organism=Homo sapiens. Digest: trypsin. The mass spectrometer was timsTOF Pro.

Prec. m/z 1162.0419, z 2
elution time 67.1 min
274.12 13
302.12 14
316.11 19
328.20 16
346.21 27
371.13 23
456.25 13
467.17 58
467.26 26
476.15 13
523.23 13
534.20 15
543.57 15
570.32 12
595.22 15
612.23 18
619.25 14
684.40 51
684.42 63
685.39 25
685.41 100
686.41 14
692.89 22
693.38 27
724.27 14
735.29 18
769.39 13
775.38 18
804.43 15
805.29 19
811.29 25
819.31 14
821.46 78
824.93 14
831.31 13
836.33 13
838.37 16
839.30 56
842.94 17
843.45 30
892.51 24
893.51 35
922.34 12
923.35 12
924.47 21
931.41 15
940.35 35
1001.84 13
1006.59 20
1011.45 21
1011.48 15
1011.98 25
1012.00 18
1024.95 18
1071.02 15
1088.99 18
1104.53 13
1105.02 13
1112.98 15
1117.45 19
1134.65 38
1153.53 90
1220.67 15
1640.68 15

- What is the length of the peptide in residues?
  Residues: 19.

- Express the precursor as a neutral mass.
  A neutral mass of 2322.069 Da follows from (m/z − 1.00728) × 2.

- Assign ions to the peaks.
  {"346.21": "y3", "684.40": "y6", "821.46": "y7", "892.51": "y8", "1220.67": "y11", "842.94": "y15^2", "924.47": "y16^2", "1011.48": "y17^2", "1104.53": "y18^2", "302.12": "b2", "476.15": "b3", "839.30": "b6", "940.35": "b7", "1088.99": "b18^2", "328.20": "y3-H2O", "570.32": "y5-NH3", "804.43": "y7-NH3", "922.34": "b7-H2O", "274.12": "a2", "1153.53": "parent-NH3^2", "467.26": "internal PIQQ", "843.45": "y15^2+i", "923.35": "b7-H2O+i", "1011.98": "y17^2+i"}

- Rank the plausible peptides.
  DWC[+71.0371]YEATYSQLAHPIQQAK (0.99)

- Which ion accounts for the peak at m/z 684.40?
  The signal at m/z 684.40 is annotated y6: the last 6 residues (PIQQAK), charge 1+.

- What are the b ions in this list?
  b2, b3, b6, b7 and b18.